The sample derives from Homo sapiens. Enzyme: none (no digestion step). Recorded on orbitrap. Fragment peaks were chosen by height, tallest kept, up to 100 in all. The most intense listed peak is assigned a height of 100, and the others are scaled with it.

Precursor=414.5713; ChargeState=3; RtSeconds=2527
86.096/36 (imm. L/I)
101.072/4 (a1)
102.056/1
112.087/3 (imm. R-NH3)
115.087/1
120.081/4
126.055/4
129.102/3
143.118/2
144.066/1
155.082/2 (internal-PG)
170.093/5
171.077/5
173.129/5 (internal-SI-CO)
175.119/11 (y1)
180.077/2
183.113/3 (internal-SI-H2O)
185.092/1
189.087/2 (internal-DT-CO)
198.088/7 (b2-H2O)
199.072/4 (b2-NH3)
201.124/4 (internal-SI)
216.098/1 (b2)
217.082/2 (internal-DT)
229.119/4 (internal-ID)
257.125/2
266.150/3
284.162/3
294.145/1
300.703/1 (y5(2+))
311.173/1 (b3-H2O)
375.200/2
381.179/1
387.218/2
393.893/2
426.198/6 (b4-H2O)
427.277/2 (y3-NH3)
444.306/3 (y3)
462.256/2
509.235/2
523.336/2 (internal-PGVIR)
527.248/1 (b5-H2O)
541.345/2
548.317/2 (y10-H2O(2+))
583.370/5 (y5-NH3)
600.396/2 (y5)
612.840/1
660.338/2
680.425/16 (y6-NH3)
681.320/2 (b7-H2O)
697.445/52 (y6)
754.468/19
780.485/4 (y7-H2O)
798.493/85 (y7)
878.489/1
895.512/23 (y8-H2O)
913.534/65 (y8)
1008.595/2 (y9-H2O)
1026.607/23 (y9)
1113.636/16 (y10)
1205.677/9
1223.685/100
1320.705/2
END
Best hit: QSIDTPGVIRR
How sure: 99%
Calculated monoisotopic mass: 1240.6888 Da | Share of listed intensity explained: 69% | Bonds covered: 8 of 10 | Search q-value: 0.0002 | Organism: Homo sapiens